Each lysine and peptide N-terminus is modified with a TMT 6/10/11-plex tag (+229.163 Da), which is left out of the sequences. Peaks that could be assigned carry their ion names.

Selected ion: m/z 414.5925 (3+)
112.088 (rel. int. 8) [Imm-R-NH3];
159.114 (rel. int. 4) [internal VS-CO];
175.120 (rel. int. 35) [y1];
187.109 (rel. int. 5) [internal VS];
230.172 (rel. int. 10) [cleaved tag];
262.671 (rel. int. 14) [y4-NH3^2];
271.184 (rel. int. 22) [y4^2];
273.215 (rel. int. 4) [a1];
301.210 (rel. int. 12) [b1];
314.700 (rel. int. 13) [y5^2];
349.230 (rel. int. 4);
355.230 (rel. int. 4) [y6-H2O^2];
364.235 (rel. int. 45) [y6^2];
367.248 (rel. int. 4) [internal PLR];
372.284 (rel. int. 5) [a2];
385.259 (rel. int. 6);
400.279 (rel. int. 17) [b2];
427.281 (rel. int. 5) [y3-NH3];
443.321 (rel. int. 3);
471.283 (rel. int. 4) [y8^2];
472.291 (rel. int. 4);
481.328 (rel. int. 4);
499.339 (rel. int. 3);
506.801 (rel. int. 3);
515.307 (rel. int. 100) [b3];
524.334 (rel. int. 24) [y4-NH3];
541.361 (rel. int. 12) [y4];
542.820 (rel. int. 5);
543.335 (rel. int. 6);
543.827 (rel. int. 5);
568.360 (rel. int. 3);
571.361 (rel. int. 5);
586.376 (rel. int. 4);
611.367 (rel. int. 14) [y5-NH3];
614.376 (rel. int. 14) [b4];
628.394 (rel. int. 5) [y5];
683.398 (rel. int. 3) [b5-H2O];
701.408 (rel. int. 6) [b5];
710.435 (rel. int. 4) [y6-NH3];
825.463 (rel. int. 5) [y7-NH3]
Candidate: AVDVSPLRR
Estimated confidence: almost certain
Chemical formula: C51[13C]4H97N16[15N]O15
Precursor mass error: +8.2 ppm
Intensity explained: 88%
Bonds covered: 6 of 8
Protein: Small ribosomal subunit protein uS7 (RPS5, P46782)
Organism: Homo sapiens
Termini: one end was not made by the enzyme
Order taken from the database: P6-R8

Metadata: Sampled organism(s): Homo sapiens. The sample: strain: SK-MEL-28; material: melanoma cells. Cleavage enzyme: trypsin. For these measurements the instrument was Orbitrap Exploris 480 and fragmentation was done by HCD.